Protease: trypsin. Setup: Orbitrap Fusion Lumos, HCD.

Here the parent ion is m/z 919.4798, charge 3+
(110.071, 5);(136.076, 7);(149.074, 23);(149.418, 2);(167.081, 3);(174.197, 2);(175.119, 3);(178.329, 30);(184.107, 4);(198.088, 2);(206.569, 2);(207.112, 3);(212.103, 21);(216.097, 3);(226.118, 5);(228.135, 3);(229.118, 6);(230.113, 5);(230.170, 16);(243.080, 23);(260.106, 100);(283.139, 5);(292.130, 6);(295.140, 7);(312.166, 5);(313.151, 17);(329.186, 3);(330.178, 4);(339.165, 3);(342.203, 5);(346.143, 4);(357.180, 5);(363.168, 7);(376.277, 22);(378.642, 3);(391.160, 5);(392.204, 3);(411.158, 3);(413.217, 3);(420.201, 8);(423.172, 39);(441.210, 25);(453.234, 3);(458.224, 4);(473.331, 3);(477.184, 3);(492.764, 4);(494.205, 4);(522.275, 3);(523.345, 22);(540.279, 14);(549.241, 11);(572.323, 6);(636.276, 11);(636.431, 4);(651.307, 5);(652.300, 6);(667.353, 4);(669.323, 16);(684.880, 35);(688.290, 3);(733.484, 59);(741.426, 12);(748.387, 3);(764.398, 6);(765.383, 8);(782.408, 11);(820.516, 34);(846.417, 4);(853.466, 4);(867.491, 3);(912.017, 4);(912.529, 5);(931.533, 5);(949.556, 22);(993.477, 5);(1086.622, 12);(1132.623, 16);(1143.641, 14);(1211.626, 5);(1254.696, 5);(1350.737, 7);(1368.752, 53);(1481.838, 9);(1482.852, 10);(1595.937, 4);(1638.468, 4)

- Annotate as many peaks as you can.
  imm. H (110.071), imm. Y (136.076), internal-PN-CO (184.107), internal-NT-H2O (198.088), internal-PN (212.103), internal-NT (216.097), internal-PQ (226.118), internal-QV (228.135), internal-VE (229.118), internal-TQ (230.113), tag ion (230.170), b2-NH3 (243.080), b2 (260.106), internal-APN (283.139), internal-QY (292.130), internal-PNT-H2O (295.140), internal-PNT (313.151), internal-TQV (329.186), internal-QVE-H2O (339.165), internal-VEI (342.203), internal-QVE (357.180), internal-QYA (363.168), y1 (376.277), internal-PQGH (420.201), b3 (423.172), internal-PNTQ (441.210), internal-TQVE (458.224), b4-NH3 (477.184), b4 (494.205), y2 (523.345), internal-PNTQV (540.279), internal-PQGHE (549.241), y8²⁺ (572.323), internal-PQGHES (636.276), y3 (636.431), internal-PNTQVE (669.323), y10²⁺ (684.880), y4 (733.484), y11²⁺ (741.426), y5 (820.516), y14²⁺ (912.017), y6 (949.556), y7 (1086.622), y8 (1143.641), y10-H2O (1350.737), y10 (1368.752), y11 (1481.838), y11 iso1 (1482.852)

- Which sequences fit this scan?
  MQYAPNTQVEILPQGHESPIFK[TMT6plex] [99%]

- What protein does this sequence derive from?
  Macrophage-capping protein (CAPG, P40121), residues 320 to 341.

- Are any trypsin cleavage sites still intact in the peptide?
  Zero.

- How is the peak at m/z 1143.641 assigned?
  Peak m/z 1143.641 -> y8: the last 8 residues (GHESPIFK), charge 1+.